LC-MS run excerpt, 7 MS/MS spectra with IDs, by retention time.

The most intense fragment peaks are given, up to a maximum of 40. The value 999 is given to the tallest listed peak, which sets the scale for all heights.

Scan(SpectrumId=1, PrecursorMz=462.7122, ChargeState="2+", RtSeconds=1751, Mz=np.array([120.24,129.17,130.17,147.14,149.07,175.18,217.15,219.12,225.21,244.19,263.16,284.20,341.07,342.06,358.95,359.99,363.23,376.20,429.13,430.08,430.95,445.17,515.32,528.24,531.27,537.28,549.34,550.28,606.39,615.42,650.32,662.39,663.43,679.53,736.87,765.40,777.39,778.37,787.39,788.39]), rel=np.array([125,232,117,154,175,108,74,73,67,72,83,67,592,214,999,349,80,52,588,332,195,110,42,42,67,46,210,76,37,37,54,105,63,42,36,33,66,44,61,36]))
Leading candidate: M[Oxidation]DLGECLK (0.90)
Explained peaks: 129.17 (y1-H2O); 549.34 (y5); 147.14 (y1); 662.39 (y6); 263.16 (b2); 363.23 (y3); 550.28 (y5 M+1); 531.27 (y5-H2O); 777.39 (y7); 376.20 (b3); 778.37 (b7)

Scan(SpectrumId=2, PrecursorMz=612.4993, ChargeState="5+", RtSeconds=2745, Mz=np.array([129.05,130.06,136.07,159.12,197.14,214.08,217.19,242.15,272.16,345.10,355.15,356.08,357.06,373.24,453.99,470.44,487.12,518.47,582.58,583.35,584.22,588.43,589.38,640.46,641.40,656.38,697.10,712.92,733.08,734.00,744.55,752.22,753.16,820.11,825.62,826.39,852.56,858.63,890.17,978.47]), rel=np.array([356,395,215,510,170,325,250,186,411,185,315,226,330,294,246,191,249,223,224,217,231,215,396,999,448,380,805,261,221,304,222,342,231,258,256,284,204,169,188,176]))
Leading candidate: WWNPPQEKTIEEQLDEEHLESHRK (0.90)
Explained peaks: 640.46 (y10 2+); 697.10 (y11 2+); 159.12 (immonium W); 656.38 (y5); 129.05 (y1-H2O); 355.15 (b2-H2O); 373.24 (b2); 487.12 (b3); 453.99 (y7 2+); 584.22 (b4); 518.47 (y8 2+); 345.10 (a2)

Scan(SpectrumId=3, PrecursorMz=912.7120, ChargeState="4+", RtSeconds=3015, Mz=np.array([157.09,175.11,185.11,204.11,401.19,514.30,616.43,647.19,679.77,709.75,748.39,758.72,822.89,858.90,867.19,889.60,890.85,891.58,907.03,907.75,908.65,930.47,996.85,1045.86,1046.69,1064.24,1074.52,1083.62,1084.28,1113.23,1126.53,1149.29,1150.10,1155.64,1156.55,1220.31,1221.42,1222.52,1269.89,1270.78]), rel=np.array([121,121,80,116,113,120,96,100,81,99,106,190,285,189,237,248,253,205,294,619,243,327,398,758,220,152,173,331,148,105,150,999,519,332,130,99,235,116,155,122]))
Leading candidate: SPSELFAQHIVTIVHHVKEHHFGSSGMTLHER (0.90)
Explained peaks: 1045.86 (y27 3+); 996.85 (y26 3+); 1155.64 (y30 3+); 1083.62 (y28 3+); 930.47 (y8); 907.03 (b24 3+); 1221.42 (y11); 858.90 (b22 3+); 1074.52 (y10); 1269.89 (y22 2+); 1126.53 (y29 3+); 175.11 (y1); 157.09 (a2 or y1-H2O); 514.30 (b5); 1222.52 (y11 M+1); 401.19 (b4); 748.39 (y13 2+); 1113.23 (y19 2+); 709.75 (y18 3+); 1220.31 (y21 2+); 679.77 (y12 2+); 185.11 (b2)

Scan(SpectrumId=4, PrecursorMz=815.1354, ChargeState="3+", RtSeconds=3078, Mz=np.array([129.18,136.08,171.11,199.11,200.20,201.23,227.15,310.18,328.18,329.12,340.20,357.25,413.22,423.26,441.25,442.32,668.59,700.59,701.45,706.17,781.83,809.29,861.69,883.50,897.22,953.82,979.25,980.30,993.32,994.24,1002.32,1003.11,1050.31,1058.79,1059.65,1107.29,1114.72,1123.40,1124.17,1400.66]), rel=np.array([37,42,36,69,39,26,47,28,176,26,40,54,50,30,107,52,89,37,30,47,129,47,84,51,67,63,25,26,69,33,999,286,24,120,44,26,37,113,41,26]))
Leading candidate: TPELPLAPRPLKEGSITQGTPLK (0.90)
Explained peaks: 1002.32 (y19 2+); 328.18 (b3); 781.83 (y22 3+); 1058.79 (y20 2+); 1123.40 (y21 2+); 441.25 (b4); 668.59 (y19 3+); 861.69 (y16 2+); 199.11 (b2); 897.22 (y17 2+); 953.82 (y18 2+); 357.25 (y3); 413.22 (a4); 706.17 (y20 3+); 809.29 (precursor-H2O 3+); 340.20 (y3-NH3); 129.18 (y1-H2O); 171.11 (a2); 423.26 (b4-H2O); 310.18 (b3-H2O)

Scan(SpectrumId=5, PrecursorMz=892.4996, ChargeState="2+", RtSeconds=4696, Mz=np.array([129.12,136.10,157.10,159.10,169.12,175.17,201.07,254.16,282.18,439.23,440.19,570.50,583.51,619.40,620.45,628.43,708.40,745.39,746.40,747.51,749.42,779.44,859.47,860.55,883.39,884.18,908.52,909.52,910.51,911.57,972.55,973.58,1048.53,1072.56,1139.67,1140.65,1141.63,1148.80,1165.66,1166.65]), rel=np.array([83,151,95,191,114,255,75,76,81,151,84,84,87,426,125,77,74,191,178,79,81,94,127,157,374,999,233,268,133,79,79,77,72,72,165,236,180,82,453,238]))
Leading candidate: RPVVLFGPIADIAMER (0.90)
Explained peaks: 1165.66 (b11); 619.40 (y5); 883.39 (precursor-H2O 2+); 175.17 (y1); 1166.65 (b11 M+1); 620.45 (y5 M+1); 157.10 (y1-H2O); 583.51 (b11 2+); 129.12 (a1); 1148.80 (b11-NH3); 254.16 (b2); 1072.56 (y10)

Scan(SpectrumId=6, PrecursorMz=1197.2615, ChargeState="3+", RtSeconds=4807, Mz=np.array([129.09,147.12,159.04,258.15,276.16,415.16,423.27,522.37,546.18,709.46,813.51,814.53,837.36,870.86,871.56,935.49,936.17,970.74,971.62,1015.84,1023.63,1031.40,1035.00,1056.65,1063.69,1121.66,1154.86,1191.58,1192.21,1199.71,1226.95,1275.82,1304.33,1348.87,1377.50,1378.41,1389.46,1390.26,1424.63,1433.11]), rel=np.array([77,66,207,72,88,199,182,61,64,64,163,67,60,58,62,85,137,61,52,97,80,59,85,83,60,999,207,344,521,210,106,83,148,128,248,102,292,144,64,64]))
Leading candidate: LDWMYQGPGGMVNRDEYLLGRPIDKYVFEK (0.90)
Explained peaks: 1121.66 (y28 3+ or y9-NH3); 1191.58 (precursor-H2O 3+); 1389.46 (b24 2+); 1377.50 (y24 2+); 159.04 (immonium W); 415.16 (b3); 423.27 (y3); 813.51 (y6); 1348.87 (y23 2+); 1226.95 (b21 2+); 1015.84 (y26 3+); 276.16 (y2); 935.49 (y15 2+); 1056.65 (b27 3+); 129.09 (y1-H2O); 258.15 (y2-H2O); 814.53 (y6 M+1); 147.12 (y1); 709.46 (b5); 546.18 (b4); 522.37 (y4); 837.36 (b6); 1063.69 (b18 2+); 1031.40 (b9-NH3)

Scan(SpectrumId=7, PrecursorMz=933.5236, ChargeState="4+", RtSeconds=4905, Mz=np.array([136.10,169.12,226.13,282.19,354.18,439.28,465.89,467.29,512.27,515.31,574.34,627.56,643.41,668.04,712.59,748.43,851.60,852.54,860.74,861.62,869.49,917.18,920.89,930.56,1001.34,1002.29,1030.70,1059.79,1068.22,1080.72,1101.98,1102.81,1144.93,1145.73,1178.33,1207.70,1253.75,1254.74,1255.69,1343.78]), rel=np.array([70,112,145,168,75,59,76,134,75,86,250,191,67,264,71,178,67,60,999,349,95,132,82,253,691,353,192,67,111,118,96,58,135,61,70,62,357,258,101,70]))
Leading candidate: ISVETISSLRGSITQGTPALPQAGIPTEALVKGPVSR (0.90)
Explained peaks: 860.74 (y17 2+); 1001.34 (y20 2+); 1253.75 (y12); 668.04 (y20 3+); 1254.74 (y12 M+1); 930.56 (b9); 1030.70 (y31 3+); 627.56 (y12 2+); 748.43 (y15 2+); 282.19 (b3-H2O); 917.18 (y18 2+); 1068.22 (y32 3+); 1101.98 (y33 3+); 515.31 (y5); 465.89 (b9 2+); 512.27 (b5-H2O); 1343.78 (b13)

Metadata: Derived from Mus musculus. Sample details: strain: TX1072 female embryonic stem cell line or derived clone; material: embryonic stem cell nuclear extract; extract: anti-FLAG immunoprecipitation, on-bead digest. The protein sample was treated with trypsin for digestion. Setup: Orbitrap Fusion, HCD. Fragment masses are of low resolution, good to about 0.5 m/z.